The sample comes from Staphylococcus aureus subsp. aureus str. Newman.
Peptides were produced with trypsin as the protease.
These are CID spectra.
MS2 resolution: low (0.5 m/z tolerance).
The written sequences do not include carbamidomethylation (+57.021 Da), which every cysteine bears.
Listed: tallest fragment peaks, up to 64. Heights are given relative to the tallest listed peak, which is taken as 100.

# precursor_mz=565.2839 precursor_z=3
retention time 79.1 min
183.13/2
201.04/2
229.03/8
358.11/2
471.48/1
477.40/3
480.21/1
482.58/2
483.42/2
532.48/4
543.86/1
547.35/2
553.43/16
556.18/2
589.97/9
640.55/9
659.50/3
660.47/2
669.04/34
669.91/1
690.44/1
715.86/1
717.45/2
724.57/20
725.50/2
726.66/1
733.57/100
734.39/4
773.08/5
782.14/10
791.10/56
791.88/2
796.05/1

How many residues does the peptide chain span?
Peptide length = 15 residues.

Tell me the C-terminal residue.
It is lysine (K).

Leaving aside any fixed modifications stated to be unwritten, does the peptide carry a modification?
No, nothing to report.

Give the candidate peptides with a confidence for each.
IDEGTDVNFGELTRK, near certain

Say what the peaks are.
y13++ (733.57) | y14++ (791.10) | y12++ (669.04) | y13-H2O++ (724.57) | y14-H2O++ (782.14) | y11++ (640.55) | y10++ (589.97) | b2 (229.03) | y9++ (532.48) | a2 (201.04)

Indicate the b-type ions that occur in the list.
b2.